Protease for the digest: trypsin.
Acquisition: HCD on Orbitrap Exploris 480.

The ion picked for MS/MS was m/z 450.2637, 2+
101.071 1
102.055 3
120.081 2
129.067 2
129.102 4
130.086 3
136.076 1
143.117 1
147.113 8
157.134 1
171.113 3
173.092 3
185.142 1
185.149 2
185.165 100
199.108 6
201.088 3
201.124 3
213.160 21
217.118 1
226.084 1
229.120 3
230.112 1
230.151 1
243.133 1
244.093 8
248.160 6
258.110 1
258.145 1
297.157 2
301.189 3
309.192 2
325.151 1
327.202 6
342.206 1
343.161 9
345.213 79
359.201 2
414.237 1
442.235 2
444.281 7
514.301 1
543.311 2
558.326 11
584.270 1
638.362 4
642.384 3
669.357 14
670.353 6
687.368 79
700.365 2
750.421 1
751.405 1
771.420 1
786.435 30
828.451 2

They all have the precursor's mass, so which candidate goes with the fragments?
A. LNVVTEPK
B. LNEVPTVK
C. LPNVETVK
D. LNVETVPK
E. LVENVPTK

E

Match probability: 0.99
Ion assignments: imm. E 102.055 | y1-H2O 129.102 | y1-NH3 130.086 | y1 147.113 | int(PT-CO) 171.113 | a2 185.165 | int(PT) 199.108 | int(VE-CO) 201.124 | b2 213.160 | int(EN-H2O) 226.084 | int(VE) 229.120 | y2-H2O 230.151 | int(EN) 244.093 | y2 248.160 | int(VEN-H2O) 325.151 | y3-H2O 327.202 | b3 342.206 | int(VEN) 343.161 | y3 345.213 | y4 444.281 | y5 558.326 | y6-H2O 669.357 | y6 687.368 | y7 786.435